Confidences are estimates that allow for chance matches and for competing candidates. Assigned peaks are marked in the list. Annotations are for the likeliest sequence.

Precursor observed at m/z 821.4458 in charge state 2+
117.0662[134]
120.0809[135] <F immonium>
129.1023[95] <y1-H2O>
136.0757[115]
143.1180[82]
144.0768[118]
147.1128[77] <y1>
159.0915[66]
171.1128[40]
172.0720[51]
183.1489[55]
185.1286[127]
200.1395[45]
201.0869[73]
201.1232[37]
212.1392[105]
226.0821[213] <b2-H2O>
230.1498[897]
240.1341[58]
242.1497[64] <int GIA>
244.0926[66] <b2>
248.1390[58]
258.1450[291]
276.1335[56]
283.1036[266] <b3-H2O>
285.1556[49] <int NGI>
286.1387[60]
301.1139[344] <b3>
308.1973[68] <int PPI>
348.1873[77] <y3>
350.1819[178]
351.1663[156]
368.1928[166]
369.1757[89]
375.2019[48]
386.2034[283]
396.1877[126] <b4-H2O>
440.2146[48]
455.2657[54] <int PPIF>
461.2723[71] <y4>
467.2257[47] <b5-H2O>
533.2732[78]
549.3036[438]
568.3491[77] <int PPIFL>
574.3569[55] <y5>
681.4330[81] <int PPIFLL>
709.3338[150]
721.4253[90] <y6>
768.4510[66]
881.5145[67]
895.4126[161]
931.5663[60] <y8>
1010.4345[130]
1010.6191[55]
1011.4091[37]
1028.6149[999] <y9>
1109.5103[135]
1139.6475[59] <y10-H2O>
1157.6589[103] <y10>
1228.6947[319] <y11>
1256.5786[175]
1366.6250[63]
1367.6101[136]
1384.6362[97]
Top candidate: ENGIAEPPIFLLSNK, 0.50 or ENGIAEPPIFLISNK, 0.50
The sequence fits with Ile and with Leu.
Neutral mass: 1640.877 Da

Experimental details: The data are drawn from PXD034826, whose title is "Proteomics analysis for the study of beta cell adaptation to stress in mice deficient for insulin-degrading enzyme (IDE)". The sample was obtained from Mus musculus. Conditions of this sample: strain: NOD; material: pancreatic islets. The protease here was trypsin. Recorded on timsTOF. Fragments with a clear isotope pattern were recalculated as singly charged ions.